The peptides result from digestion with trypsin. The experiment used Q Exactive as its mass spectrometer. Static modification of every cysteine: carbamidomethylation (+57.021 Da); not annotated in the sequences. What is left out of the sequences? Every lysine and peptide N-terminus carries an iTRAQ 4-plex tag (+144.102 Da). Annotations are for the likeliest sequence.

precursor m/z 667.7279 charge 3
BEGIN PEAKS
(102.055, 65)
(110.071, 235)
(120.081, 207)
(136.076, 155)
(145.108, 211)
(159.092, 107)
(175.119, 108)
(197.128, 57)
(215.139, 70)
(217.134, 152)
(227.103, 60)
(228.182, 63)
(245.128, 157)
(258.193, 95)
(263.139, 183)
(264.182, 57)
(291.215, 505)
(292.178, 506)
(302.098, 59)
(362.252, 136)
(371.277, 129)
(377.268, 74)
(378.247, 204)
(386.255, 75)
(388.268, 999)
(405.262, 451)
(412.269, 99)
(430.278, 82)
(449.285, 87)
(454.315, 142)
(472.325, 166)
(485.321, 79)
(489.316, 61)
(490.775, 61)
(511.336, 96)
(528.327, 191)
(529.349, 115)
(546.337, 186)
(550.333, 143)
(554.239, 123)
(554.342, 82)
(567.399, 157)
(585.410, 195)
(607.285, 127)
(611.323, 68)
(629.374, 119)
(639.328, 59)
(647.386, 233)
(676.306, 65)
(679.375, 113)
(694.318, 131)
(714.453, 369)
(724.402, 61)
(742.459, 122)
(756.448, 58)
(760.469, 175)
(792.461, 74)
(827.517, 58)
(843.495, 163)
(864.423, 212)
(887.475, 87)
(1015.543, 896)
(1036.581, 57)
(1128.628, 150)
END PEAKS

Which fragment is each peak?
291.215: y1 +K
388.268: y2 +P
489.316: y3 +T
546.337: y4 +G
647.386: y5 +T
760.469: y6 +L
258.193: b1 +I
371.277: b2 +I
472.325: b3 +T
585.410: b4 +L
714.453: b5 +E
843.495: b6 +E
1015.543: b8 +GD
1128.628: b9 +L
528.327: y4-H2O
629.374: y5-H2O
742.459: y6-H2O
454.315: b3-H2O
567.399: b4-H2O
197.128: int IT-H2O
215.139: int IT
302.098: int EGD
102.055: immonium E
145.108: tag ion

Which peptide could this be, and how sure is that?
#1 IITLEEGDLILTGTPK | confident, 99%

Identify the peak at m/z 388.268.
That's y2 at m/z 388.268, in other words the last 2 residues (PK), charge 1+.

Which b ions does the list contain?
b1, b2, b3, b4, b5, b6, b8 and b9.

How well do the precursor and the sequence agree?
The calculated m/z comes out at 667.7289, for an error of -1.5 ppm.

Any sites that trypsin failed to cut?
Zero missed sites.